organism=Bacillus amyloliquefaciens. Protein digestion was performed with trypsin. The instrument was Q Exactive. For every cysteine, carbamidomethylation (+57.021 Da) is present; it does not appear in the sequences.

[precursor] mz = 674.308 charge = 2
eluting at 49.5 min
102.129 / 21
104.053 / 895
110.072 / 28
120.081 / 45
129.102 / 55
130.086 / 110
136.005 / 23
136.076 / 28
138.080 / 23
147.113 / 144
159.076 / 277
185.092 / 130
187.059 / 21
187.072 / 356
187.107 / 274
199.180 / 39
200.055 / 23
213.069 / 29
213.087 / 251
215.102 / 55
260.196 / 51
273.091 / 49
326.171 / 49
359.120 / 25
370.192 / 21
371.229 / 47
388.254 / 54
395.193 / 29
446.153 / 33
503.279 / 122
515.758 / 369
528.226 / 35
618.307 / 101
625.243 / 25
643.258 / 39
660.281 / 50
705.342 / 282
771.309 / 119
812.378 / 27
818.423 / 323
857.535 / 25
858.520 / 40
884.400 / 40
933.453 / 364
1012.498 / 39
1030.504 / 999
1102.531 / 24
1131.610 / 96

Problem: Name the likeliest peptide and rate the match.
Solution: DAMPDLSDDQLK
Estimated confidence: confident

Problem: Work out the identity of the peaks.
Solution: 104.053 imm. M | 129.102 y1-H2O+ | 130.086 y1-NH3+ | 147.113 y1+ | 159.076 a2+ | 185.092 int. PD-CO | 187.072 b2+ | 213.087 int. PD | 260.196 y2+ | 326.171 int. PDL | 359.120 int. DDQ | 371.229 y3-NH3+ | 388.254 y3+ | 446.153 int. SDDQ | 503.279 y4+ | 515.758 y9++ | 528.226 int. PDLSD | 618.307 y5+ | 643.258 int. PDLSDD | 705.342 y6+ | 818.423 y7+ | 933.453 y8+ | 1012.498 y9-H2O+ | 1030.504 y9+